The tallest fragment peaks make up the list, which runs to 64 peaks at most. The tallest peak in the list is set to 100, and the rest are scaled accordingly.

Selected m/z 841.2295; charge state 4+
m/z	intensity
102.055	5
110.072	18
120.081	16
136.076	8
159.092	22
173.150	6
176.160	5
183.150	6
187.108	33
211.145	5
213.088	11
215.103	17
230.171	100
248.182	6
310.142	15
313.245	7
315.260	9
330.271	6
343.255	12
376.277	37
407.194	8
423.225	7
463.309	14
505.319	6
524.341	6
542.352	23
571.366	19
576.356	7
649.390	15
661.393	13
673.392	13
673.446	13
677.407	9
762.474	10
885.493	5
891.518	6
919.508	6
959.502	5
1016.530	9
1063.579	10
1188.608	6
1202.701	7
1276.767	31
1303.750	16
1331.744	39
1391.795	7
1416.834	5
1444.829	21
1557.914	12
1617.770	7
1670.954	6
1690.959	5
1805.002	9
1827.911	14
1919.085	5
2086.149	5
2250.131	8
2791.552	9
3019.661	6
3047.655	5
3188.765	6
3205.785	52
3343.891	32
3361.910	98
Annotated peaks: 376.277 y1, 505.319 y2, 576.356 y3, 677.407 y4, 919.508 y6, 1276.767 y7, 1391.795 y8, 1690.959 y10, 1805.002 y11, 2791.552 y17, 3019.661 y19, 343.255 b1, 571.366 b3, 1202.701 b6, 1331.744 b7, 1444.829 b8, 1557.914 b9, 2086.149 b13, 315.260 a1, 1303.750 a7, 1416.834 a8, 3361.910 parent, 102.055 Imm-E, 159.092 Imm-W, 230.171 tag ion
Candidates:
* (+229.16)-ILDK(+229.16)C(+57.02)NEIINWLDK(+229.16)NQTAEK(+229.16) (very strong)
Modifications: a TMT 6/10/11-plex tag on the N-terminus, a TMT 6/10/11-plex tag on K4, carbamidomethylation on C5, a TMT 6/10/11-plex tag on K14 and a TMT 6/10/11-plex tag on K20; Chemical formula: C138[13C]16H253N33[15N]4O43S; Theoretical neutral mass: 3360.8887 Da; Explained intensity: 52%; Bond coverage: 14 of 19; Measured neutral mass: 3360.889 Da; Residues whose order the peaks leave open: L2-D3, K4-N6, W11-L12, N15-Q16

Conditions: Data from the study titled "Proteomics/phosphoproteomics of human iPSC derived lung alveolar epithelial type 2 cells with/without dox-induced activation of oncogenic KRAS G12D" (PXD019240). Biological source: Homo sapiens. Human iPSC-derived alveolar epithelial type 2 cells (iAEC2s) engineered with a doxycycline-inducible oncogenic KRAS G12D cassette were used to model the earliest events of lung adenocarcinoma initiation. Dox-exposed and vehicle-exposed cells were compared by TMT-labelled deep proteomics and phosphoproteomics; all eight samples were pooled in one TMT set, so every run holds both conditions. Conditions of this sample: strain: iPSC line with NKX2-1 GFP and SFTPC tdTomato reporters; material: iPSC-derived alveolar epithelial type 2 cells; genotype: doxycycline-inducible KRAS G12D in AAVS1; extract: whole proteome; tmt mix: doxycycline vs vehicle. Protease: trypsin. The instrument was Q Exactive HF-X. Note that fragments of known charge are reported as if singly charged.